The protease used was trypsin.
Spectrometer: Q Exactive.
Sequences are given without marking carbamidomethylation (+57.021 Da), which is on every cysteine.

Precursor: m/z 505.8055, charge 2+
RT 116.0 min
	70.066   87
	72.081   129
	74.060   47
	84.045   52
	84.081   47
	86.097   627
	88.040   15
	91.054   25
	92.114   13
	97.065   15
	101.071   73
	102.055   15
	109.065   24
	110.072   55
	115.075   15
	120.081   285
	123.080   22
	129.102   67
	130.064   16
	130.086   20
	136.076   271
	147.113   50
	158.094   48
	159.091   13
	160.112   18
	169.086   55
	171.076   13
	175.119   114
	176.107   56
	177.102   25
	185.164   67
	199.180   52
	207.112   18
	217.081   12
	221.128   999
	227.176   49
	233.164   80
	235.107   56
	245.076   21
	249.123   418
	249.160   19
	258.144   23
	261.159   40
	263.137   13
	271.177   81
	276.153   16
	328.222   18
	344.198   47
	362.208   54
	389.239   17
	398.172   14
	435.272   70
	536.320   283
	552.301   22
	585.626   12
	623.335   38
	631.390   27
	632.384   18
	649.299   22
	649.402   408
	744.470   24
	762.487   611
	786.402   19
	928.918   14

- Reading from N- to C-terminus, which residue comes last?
  Arginine [R].

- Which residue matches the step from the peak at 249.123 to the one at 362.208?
  Peak-to-peak difference 113.085; matches leucine or isoleucine (L/I), residue mass 113.084.

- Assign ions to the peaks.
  {"y1": 175.119, "y3": 435.272, "y4": 536.320, "y5": 649.402, "y6": 762.487, "b2": 249.123, "b3": 362.208, "y1-NH3": 158.094, "y2-NH3": 271.177, "y5-H2O": 631.390, "y6-H2O": 744.470, "b3-H2O": 344.198, "a1": 74.060, "a2": 221.128, "int. LL-CO": 199.180, "int. LL": 227.176, "int. FL-CO": 233.164, "int. FL": 261.159, "int. LLT": 328.222, "immonium L/I": 86.097, "immonium F": 120.081}

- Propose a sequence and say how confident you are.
  TFLLTFIR, 99%

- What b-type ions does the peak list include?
  b2 and b3.